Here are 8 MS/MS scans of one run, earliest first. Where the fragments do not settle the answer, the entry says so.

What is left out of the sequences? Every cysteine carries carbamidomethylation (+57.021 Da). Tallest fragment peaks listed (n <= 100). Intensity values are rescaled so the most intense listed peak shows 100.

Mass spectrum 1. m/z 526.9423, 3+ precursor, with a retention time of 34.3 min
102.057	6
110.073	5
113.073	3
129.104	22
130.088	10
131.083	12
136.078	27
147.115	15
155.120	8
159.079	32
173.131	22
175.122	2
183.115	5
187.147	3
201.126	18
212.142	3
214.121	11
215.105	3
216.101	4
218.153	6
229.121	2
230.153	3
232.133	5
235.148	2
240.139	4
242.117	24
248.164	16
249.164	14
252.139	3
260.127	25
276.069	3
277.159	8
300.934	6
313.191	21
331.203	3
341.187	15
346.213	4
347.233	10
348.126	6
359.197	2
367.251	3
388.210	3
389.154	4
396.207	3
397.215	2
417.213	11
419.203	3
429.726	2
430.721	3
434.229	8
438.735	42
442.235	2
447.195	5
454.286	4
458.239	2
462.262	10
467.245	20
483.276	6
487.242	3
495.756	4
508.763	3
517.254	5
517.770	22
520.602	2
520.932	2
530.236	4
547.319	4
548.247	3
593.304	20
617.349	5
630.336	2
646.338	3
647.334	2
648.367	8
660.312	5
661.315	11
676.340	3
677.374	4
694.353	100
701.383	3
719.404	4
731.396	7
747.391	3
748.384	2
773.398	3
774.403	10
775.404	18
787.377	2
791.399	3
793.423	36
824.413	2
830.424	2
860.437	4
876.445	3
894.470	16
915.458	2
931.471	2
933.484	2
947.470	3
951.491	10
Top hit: KLCDLAETYHGAAK picked at isotope +2 - 90%
Modified residues: only the fixed ones
Fragment assignments:
y1 147.115
y2 218.153
y4 346.213
y5 483.276
y6 646.338
y7 747.391
y9 947.470
b4 517.254
b5 630.336
b6 701.383
b7 830.424
b8 931.471
y1-H2O 129.104
y1-NH3 130.088
y2-NH3 201.126
prec-NH3+++ 520.602
imm(E) 102.057
imm(H) 110.073
imm(Y) 136.078
prec-NH3+++ isotope 520.932

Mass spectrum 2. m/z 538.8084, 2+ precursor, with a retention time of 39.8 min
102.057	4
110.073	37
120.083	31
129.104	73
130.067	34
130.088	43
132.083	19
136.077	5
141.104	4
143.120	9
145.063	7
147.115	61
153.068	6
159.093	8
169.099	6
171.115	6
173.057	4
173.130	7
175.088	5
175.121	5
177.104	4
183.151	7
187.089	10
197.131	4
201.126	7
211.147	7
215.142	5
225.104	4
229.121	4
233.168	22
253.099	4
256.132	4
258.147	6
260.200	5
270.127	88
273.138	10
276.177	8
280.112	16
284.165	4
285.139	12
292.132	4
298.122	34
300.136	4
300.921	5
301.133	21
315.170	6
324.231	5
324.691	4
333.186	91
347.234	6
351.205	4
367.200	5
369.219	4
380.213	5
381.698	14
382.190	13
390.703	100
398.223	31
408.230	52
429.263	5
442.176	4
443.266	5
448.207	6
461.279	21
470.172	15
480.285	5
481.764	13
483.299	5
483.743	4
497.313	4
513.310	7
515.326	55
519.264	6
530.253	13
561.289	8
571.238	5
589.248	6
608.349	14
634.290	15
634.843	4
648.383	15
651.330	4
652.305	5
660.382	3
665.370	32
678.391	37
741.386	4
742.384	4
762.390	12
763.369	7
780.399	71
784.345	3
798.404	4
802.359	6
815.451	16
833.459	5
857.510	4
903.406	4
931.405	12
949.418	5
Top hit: IFHYPASLK picked at isotope +1 - 99%
Modified residues: none
Fragment assignments:
y1 147.115
y2 260.200
y3 347.234
y5 515.326
y6 678.391
y7 815.451
y7++ 408.230
y8++ 481.764
b3 398.223
b4 561.289
y1-H2O 129.104
y1-NH3 130.088
y4-NH3++ 201.126
y5-H2O 497.313
y6-H2O 660.382
b3-H2O 380.213
b7-H2O 798.404
a2 233.168
internal PAS 256.132
internal PASL 369.219
internal FHY 448.207
imm(H) 110.073
imm(F) 120.083
imm(Y) 136.077

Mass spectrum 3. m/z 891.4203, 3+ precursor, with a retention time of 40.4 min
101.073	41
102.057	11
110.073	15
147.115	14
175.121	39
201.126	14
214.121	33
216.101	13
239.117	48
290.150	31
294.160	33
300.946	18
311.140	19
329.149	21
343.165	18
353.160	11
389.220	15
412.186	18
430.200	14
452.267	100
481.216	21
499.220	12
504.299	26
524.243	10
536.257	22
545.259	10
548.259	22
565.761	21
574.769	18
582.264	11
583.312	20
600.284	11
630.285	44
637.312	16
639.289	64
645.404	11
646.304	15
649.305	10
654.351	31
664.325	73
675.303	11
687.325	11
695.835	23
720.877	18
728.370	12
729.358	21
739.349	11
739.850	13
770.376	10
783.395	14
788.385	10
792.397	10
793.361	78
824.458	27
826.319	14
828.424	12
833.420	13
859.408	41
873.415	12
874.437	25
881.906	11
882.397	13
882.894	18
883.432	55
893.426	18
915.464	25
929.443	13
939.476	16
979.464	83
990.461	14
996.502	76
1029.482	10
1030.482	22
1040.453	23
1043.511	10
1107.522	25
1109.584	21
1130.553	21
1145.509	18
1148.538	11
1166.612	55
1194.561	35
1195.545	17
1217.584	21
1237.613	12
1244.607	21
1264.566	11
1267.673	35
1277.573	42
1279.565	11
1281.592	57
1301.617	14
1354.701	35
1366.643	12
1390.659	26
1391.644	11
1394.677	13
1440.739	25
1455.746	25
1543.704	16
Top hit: VGHPICPNDGTEISSQSVEQM[Oxidation]VDR picked at isotope +1 - 99%
Modified residues: oxidation on M21
Fragment assignments:
y1 175.121
y2 290.150
y3 389.220
y4 536.257
y6 793.361
y8 979.464
y9 1107.522
y10 1194.561
y11 1281.592
y12 1394.677
b3 294.160
b5 504.299
b6 664.325
b9 990.461
b10++ 524.243
b11 1148.538
b11++ 574.769
b12 1277.573
b12++ 639.289
b13 1390.659
b13++ 695.835
b14++ 739.349
y5-H2O 646.304
y6-CH4SO 729.358
y8-CH4SO 915.464
y9-H2O++ 545.259
y10-CH4SO 1130.553
y11-CH4SO 1217.584
y11-NH3 1264.566
b11-H2O++ 565.761
b12-H2O++ 630.285
b13-NH3++ 687.325
b17-NH3++ 881.906
imm(Q) 101.073
imm(E) 102.057
imm(H) 110.073
b14++ isotope 739.850

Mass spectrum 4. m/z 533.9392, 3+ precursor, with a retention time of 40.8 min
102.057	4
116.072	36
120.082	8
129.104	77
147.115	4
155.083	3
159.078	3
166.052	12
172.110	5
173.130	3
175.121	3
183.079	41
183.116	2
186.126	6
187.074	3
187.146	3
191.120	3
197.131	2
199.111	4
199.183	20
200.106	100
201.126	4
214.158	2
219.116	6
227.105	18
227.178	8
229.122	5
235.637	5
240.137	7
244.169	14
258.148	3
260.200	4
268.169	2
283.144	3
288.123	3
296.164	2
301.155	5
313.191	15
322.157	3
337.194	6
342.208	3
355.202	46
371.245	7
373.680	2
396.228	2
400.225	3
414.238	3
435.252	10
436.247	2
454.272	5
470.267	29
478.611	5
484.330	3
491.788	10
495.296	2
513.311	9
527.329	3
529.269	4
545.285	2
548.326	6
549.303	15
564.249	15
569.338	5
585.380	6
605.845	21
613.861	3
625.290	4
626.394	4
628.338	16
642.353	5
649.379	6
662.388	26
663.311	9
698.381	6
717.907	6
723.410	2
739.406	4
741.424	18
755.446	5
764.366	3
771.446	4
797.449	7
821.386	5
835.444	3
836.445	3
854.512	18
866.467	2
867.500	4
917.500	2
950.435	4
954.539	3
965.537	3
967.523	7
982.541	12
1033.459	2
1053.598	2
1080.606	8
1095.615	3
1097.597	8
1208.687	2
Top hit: RYDEVTGETILM[Oxidation]R picked at isotope +1 - 75%; alternatively another sequence or form - 25%
Fragment assignments:
y1 175.121
y2 322.157
y4 548.326
y5 649.379
y7 835.444
b4 564.249
b5 663.311
b6 764.366
b7 821.386
b8 950.435
y3-CH4SO 371.245
y4-CH4SO 484.330
y5-CH4SO 585.380
y7-CH4SO 771.446
b6-H2O++ 373.680
b9-H2O 1033.459
imm(E) 102.057
y7 isotope 836.445

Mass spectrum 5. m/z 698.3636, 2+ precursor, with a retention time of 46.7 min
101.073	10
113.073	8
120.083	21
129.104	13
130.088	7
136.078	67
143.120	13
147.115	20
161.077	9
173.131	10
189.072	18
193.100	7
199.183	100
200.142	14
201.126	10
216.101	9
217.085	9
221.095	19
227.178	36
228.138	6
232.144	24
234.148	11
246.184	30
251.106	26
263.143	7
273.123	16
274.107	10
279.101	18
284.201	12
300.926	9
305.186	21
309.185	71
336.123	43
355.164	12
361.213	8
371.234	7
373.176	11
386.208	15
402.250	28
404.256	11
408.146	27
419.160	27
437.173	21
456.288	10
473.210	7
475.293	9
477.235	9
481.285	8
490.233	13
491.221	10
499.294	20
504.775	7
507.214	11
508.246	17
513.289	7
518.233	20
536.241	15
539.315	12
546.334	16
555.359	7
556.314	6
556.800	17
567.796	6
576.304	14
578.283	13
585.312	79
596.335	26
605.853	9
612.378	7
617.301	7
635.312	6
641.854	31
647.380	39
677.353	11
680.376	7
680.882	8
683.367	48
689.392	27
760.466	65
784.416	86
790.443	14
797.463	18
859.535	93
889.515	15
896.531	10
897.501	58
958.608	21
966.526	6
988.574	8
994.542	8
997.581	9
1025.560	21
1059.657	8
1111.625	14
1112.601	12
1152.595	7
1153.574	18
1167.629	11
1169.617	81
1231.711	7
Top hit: DYEVVIVTGTN[Deamidated]GK - 80%; alternatively another sequence or form - 20%
Fragment assignments:
y1 147.115
y5 477.235
y6 578.283
y7 677.353
y8 790.443
y9 889.515
y10 988.574
b2 279.101
b3 408.146
b4 507.214
y1-H2O 129.104
y1-NH3 130.088
a2 251.106
imm(Y) 136.078

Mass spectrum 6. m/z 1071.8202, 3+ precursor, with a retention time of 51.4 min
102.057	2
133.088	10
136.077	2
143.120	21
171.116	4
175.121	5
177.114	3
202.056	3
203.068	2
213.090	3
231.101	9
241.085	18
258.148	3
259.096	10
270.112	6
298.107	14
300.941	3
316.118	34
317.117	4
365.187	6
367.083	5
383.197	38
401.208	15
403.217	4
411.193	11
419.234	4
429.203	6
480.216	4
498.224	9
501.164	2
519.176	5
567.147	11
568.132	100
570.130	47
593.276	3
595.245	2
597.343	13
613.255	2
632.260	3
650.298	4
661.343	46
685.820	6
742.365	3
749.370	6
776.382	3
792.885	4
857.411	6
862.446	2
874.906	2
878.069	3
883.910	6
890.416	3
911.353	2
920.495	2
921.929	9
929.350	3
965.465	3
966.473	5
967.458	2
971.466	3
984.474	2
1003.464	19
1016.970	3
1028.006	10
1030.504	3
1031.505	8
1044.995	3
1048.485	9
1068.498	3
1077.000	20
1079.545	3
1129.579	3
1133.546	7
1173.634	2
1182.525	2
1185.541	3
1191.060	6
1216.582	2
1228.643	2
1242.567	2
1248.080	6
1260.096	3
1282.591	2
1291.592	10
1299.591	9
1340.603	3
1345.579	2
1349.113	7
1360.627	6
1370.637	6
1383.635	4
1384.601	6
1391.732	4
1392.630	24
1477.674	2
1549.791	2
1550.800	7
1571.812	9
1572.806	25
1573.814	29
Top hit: EEGISDSNDLFYEETLAGGHGTNDPEM[Oxidation]LR picked at isotope +1 - 98%
Modified residues: oxidation on M27
Fragment assignments:
y1 175.121
y5 661.343
y7 890.416
y9 1048.485
y10 1185.541
y10++ 593.276
y11 1242.567
y12 1299.591
y12++ 650.298
y13 1370.637
y13++ 685.820
y14++ 742.365
y15++ 792.885
y16++ 857.411
y17++ 921.929
y18++ 1003.464
y19++ 1077.000
y20++ 1133.546
y21++ 1191.060
y22++ 1248.080
y23++ 1291.592
y24++ 1349.113
y25++ 1392.630
y27++ 1477.674
b2 259.096
b3 316.118
b4 429.203
y5-CH4SO 597.343
y18-CH4SO++ 971.466
y19-CH4SO++ 1044.995
y19-NH3++ 1068.498
y23-H2O++ 1282.591
y24-NH3++ 1340.603
y25-CH4SO++ 1360.627
y25-H2O++ 1383.635
b2-H2O 241.085
b3-H2O 298.107
b4-H2O 411.193
b5-H2O 498.224
b6-H2O 613.255
b9-H2O 929.350
a1 102.057
a2 231.101
a4 401.208
internal GI-CO 143.120
internal GI 171.116
internal SD 203.068
internal DP 213.090
internal GIS 258.148
imm(Y) 136.077

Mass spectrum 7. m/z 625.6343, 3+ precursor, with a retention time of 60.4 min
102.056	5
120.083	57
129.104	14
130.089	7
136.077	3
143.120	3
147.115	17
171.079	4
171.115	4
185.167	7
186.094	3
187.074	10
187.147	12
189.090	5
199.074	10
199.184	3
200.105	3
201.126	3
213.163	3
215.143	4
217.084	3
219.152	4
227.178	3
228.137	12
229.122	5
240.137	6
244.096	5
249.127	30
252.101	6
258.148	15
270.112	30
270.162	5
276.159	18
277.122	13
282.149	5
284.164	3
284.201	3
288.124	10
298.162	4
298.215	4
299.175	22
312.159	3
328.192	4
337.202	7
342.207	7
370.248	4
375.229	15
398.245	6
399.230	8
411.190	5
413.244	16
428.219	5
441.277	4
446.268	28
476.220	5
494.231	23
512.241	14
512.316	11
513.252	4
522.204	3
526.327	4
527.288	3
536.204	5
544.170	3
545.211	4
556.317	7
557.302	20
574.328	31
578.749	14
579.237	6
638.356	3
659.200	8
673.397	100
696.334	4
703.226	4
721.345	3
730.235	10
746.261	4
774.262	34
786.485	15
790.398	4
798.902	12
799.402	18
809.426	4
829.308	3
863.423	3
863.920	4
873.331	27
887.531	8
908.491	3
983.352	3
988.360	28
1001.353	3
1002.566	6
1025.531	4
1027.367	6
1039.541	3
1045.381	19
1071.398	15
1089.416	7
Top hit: FEGTEDAVDTIVQAVEK with an aluminium ion in place of three protons (+23.958 Da) (unlocalised) - 90%
Fragment assignments:
y1 147.115
y2 276.159
y3 375.229
y4 446.268
y5 574.328
y6 673.397
y6++ 337.202
y7 786.485
y8 887.531
y9 1002.566
b2 277.122
b6 703.226
b7 774.262
b8 873.331
b9 988.360
b10 1089.416
y1-H2O 129.104
y1-NH3 130.089
y2-H2O 258.148
y5-H2O 556.317
y5-NH3 557.302
b10-H2O 1071.398
a2 249.127
internal AV-CO 143.120
internal AV 171.115
internal IV-CO 185.167
internal EG 187.074
internal TI-CO 187.147
internal DT-CO 189.090
internal DT-H2O 199.074
internal QA 200.105
internal VE-CO 201.126
internal IV 213.163
internal TI 215.143
internal DT 217.084
internal VQ 228.137
internal VE 229.122
internal EGT-H2O 270.112
internal EGT 288.124
internal VQA 299.175
internal VQAV 398.245
internal QAVE 428.219
imm(E) 102.056
imm(F) 120.083

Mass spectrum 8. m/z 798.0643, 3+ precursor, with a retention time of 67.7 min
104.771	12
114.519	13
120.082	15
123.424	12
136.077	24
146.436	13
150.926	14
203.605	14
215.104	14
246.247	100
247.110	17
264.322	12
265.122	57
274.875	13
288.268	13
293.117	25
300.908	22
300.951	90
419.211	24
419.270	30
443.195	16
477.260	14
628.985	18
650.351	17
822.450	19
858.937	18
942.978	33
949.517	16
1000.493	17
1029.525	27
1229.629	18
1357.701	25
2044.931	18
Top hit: EYVDPADMIQSLSFFDVMKR picked at isotope +1 - 90%
Modified residues: none
Fragment assignments:
y8 1029.525
y11 1357.701
y14++ 858.937
y16++ 942.978
y17++ 1000.493
b2 293.117
a2 265.122
imm(F) 120.082
imm(Y) 136.077

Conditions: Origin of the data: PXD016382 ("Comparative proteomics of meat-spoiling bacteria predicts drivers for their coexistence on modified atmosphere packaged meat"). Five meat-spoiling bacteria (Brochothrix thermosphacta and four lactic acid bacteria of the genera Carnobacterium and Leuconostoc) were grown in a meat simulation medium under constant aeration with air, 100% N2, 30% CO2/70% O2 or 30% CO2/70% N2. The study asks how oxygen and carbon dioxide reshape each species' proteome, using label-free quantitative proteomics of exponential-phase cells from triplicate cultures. Sample conditions: material: bacterial cells; medium: meat simulation medium; time: exponential growth phase. For digestion, trypsin was used. Tandem mass spectra were obtained on Q Exactive HF-X by means of HCD fragmentation.